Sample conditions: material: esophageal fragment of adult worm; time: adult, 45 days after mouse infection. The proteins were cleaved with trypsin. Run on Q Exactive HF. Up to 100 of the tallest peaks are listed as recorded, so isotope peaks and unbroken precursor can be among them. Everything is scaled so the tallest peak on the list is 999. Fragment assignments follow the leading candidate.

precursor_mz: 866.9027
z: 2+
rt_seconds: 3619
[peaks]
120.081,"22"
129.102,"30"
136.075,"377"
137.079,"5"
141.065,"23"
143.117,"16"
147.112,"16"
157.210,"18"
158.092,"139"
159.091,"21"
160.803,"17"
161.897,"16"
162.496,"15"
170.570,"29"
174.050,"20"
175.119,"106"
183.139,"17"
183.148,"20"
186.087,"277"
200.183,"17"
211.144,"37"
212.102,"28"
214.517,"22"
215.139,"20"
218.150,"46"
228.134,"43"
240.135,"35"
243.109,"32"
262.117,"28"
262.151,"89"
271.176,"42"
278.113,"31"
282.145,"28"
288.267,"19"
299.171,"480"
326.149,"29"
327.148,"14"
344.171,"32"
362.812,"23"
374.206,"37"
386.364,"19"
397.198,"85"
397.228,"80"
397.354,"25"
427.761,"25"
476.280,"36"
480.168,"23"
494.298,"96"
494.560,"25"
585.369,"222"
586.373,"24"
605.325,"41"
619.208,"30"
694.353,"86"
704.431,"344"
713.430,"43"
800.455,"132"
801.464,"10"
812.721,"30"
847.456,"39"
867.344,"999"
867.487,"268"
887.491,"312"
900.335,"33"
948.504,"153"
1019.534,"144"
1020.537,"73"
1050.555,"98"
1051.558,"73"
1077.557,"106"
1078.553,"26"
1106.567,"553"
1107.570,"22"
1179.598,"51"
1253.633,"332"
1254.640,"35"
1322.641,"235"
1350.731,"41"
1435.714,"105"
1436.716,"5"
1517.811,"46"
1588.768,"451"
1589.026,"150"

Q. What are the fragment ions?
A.
| m/z | ion |
|---|---|
| 120.081 | imm(F) |
| 136.075 | imm(Y) |
| 137.079 | imm(Y) M+1 |
| 158.092 | y1-NH3 |
| 175.119 | y1 |
| 262.151 | y2 |
| 476.280 | y4 |
| 480.168 | b4 |
| 605.325 | y5 |
| 847.456 | y7 |
| 948.504 | y8 |
| 1019.534 | y9 |
| 1020.537 | y9 M+1 |
| 1106.567 | y10 |
| 1107.570 | y10 M+1 |
| 1253.633 | y11 |
| 1254.640 | y11 M+1 |

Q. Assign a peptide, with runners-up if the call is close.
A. SDYNFSATEIETLSR
Conf.: 99%
Lower-ranked matches: none found
Probably mixed in: NAIIGGMSGNDPLYIAK/2 at m/z 867.44, with y1 147.112, b2 186.087, y2 218.150, b3 299.171, y4 494.298, y6 704.431, y10 1077.557, y13 1322.641, y14 1435.714